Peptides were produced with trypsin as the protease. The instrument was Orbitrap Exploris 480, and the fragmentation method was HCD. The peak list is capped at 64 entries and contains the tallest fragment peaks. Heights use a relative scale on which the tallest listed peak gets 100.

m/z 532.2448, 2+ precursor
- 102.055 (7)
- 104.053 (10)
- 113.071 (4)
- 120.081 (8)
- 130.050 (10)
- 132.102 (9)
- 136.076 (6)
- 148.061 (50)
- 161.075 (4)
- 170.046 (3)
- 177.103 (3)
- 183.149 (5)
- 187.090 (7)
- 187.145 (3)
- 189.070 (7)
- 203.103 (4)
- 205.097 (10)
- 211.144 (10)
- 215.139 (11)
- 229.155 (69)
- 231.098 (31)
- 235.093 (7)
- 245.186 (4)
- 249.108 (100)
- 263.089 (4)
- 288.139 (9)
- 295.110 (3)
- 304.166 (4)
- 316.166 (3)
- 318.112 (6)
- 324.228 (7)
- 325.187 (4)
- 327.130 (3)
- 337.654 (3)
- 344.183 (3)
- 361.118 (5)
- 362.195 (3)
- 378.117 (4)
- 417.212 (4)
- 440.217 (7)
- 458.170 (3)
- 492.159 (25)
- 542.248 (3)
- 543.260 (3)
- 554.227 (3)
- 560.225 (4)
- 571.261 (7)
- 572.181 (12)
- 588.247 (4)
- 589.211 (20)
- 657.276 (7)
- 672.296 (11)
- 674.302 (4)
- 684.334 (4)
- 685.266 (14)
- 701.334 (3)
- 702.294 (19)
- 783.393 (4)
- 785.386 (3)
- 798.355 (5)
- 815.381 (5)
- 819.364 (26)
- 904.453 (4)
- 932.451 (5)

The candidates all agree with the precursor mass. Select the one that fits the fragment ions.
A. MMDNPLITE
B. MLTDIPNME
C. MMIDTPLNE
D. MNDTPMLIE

Choose A, MMDNPLITE. b and y ions that find a matching peak: 10 for A, 4 for B, 3 for C and 3 for D.

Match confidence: 99%
Ion assignments: [(148.061, "y1"), (249.108, "y2"), (362.195, "y3"), (932.451, "y8"), (263.089, "b2"), (378.117, "b3"), (492.159, "b4"), (589.211, "b5"), (702.294, "b6"), (815.381, "b7"), (130.050, "y1-H2O"), (231.098, "y2-H2O"), (344.183, "y3-H2O"), (783.393, "y7-H2O"), (572.181, "b5-NH3"), (685.266, "b6-NH3"), (798.355, "b7-NH3"), (235.093, "a2"), (674.302, "a6"), (183.149, "internal PL-CO"), (187.145, "internal IT-CO"), (211.144, "internal PL"), (215.139, "internal IT"), (324.228, "internal PLI"), (325.187, "internal NPL"), (327.130, "internal DNP"), (361.118, "internal MDN"), (440.217, "internal DNPL"), (458.170, "internal MDNP"), (102.055, "immonium E"), (104.053, "immonium M")]